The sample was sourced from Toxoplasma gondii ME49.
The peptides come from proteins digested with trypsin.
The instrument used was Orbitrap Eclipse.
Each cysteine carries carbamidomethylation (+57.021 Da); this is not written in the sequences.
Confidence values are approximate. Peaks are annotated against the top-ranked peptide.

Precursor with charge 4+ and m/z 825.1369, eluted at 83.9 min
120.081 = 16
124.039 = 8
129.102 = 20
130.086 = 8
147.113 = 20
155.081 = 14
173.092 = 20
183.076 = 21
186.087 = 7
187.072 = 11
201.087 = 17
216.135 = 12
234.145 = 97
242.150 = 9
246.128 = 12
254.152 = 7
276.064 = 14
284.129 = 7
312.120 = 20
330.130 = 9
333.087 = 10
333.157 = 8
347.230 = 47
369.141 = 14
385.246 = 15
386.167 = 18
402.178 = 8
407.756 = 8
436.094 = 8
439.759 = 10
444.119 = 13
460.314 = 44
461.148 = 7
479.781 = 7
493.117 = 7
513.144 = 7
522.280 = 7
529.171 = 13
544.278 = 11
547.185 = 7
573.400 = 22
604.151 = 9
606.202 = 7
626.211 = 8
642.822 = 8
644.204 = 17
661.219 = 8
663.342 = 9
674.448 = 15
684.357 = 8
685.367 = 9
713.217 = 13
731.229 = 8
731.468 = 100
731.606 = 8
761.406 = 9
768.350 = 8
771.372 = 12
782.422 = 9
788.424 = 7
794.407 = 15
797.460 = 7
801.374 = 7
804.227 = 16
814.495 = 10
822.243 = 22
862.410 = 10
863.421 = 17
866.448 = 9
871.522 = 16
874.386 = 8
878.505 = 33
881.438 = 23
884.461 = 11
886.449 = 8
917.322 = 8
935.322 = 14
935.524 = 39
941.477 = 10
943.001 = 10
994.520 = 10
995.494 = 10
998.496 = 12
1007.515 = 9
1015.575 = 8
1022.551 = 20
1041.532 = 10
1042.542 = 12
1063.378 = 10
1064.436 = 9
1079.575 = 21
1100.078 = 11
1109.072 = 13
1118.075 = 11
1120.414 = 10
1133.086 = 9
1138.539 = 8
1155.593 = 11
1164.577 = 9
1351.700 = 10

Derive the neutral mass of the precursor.
That works out to 3296.518 Da: (m/z − 1.00728) × 4.

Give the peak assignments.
{"y(1) +K": 147.113, "y(2) +S": 234.145, "y(3) +I": 347.230, "y(4) +L": 460.314, "y(5) +L": 573.400, "y(6) +T": 674.448, "y(7) +G": 731.468, "y(8) +M(+15.99)": 878.505, "y(8)²⁺": 439.759, "y(9) +G": 935.524, "y(10) +S": 1022.551, "y(11) +G": 1079.575, "y(15)": 1351.700, "y(23)²⁺": 1118.075, "b(2) +EA": 201.087, "b(3) +E": 330.130, "b(5) +GC": 547.185, "b(7) +DC": 822.243, "b(8) +L": 935.322, "b(9) +Q": 1063.378, "b(10) +G": 1120.414, "y(1)-H2O": 129.102, "y(1)-NH3": 130.086, "y(2)-H2O": 216.135, "y(8)-CH4SO²⁺": 407.756, "y(9)-CH4SO": 871.522, "y(11)-CH4SO": 1015.575, "y(19)-H2O²⁺": 886.449, "y(20)-H2O²⁺": 943.001, "y(21)-NH3²⁺": 1007.515, "y(23)-H2O²⁺": 1109.072, "b(2)-H2O": 183.076, "b(3)-H2O": 312.120, "b(4)-H2O": 369.141, "b(5)-H2O": 529.171, "b(6)-H2O": 644.204, "b(7)-H2O": 804.227, "b(8)-H2O": 917.322, "a(2)": 173.092, "internal QG": 186.087, "internal EG": 187.072, "internal LQ": 242.150, "internal CD": 276.064, "internal GCD": 333.087, "internal QGF": 333.157, "internal GTLL": 385.246, "internal CDC": 436.094, "internal GCDC": 493.117, "immonium F": 120.081}

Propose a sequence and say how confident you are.
#1 EAEGCDCLQGFQITHSLGGGTGSGM(+15.99)GTLLISK | almost certain, 99%

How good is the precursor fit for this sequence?
Theoretical m/z = 825.1351, thus error = +2.2 ppm.